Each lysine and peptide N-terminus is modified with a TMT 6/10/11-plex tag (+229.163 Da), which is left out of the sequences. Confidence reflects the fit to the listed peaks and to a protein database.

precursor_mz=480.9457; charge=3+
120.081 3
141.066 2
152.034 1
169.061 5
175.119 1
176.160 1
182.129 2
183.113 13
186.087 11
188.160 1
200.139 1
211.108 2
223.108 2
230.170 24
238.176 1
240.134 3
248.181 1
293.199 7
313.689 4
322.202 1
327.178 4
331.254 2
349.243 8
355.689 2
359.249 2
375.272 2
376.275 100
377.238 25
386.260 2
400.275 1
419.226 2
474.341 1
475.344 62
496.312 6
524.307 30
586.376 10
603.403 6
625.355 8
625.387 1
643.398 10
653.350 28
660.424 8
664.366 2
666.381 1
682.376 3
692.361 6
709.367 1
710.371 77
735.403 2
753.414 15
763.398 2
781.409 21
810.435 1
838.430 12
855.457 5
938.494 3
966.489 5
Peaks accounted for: 376.275 y1 +K, 475.344 y2 +V, 238.176 y2 2+, 603.403 y3 +Q, 660.424 y4 +G, 377.238 b1 +F, 524.307 b2 +F, 653.350 b3 +E, 710.371 b4 +G, 781.409 b5 +A, 838.430 b6 +G, 966.489 b7 +Q, 359.249 y1-NH3, 586.376 y3-NH3, 643.398 y4-NH3, 322.202 y4-NH3 2+, 692.361 b4-H2O, 763.398 b5-H2O, 349.243 a1, 496.312 a2, 625.355 a3, 682.376 a4, 753.414 a5, 810.435 a6, 938.494 a7, 186.087 int(GQ), 120.081 F immonium, 230.170 intact tag
Peptide call: FFEGAGQVK (99%)
Modifications: only the fixed ones; Elemental formula: C62[13C]8H107N13[15N]2O17; Theoretical neutral mass: 1439.8178 Da; Explained intensity: 87%; Bonds covered: 8 of 8; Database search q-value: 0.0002; Precursor neutral mass: 1439.815 Da; Order not shown by the fragments: none

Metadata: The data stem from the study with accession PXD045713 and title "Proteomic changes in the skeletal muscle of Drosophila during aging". The material is from Drosophila melanogaster. Experimental condition: run type: fraction series; strain: w1118; material: thorax (skeletal muscle), male; mixed conditions: age 1 week and 8 weeks; fraction: 2. Proteolytic enzyme: trypsin. Instrument used: Orbitrap Fusion. Fragmentation used: HCD.